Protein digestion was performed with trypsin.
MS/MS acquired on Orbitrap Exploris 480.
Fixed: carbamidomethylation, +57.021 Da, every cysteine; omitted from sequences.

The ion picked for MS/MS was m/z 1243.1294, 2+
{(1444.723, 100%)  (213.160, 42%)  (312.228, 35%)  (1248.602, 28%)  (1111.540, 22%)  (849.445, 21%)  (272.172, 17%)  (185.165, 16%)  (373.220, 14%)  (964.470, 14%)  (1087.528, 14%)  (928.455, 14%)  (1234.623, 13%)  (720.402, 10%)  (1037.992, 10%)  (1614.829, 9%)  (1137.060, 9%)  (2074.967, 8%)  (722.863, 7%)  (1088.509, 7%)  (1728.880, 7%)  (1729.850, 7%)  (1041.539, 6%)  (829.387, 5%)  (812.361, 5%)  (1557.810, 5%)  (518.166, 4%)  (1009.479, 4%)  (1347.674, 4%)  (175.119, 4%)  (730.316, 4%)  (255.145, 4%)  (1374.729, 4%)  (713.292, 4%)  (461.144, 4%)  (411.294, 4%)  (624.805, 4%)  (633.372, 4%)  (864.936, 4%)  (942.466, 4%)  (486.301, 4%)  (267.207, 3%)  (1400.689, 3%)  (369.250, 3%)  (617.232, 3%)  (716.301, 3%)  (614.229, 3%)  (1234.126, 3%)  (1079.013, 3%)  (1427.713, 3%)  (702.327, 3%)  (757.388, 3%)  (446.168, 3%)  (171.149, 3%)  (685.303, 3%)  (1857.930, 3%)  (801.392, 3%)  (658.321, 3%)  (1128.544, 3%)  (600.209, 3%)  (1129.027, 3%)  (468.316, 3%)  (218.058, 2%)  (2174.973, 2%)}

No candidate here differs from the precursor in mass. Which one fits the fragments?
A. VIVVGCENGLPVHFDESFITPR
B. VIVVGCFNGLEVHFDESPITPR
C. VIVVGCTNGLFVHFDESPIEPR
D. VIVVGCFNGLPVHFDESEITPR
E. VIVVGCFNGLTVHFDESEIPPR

VIVVGCENGLPVHFDESFITPR, option A. Count of matched b and y ions: 31 for A, 14 for B, 13 for C, 14 for D and 13 for E.

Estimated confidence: 0.99
Marked peaks:
- y1 +R, 175.12
- y2 +P, 272.17
- y3 +T, 373.22
- y4 +I, 486.30
- y5 +F, 633.37
- y6 +S, 720.40
- y7 +E, 849.45
- y8 +D, 964.47
- y9 +F, 1111.54
- y10 +H, 1248.60
- y11 +V, 1347.67
- y12 +P, 1444.72
- y12 2+, 722.86
- y13 +L, 1557.81
- y14 +G, 1614.83
- y15 +N, 1728.88
- y15 2+, 864.94
- y16 +E, 1857.93
- y17 2+ +C, 1009.48
- y18 +G, 2074.97
- y18 2+, 1037.99
- y19 2+ +V, 1087.53
- y20 2+ +V, 1137.06
- b2 +VI, 213.16
- b3 +V, 312.23
- b4 +V, 411.29
- b5 +G, 468.32
- b7 +CE, 757.39
- b9 +NG, 928.46
- b10 +L, 1041.54
- b13 +PVH, 1374.73
- y2-NH3, 255.15
- y19-NH3 2+, 1079.01
- y20-NH3 2+, 1128.54
- a2, 185.17
- precursor-H2O 2+, 1234.13
- precursor-NH3 2+, 1234.62
- internal GC, 218.06
- internal IVVG, 369.25
- internal VGCE, 446.17
- internal GCEN, 461.14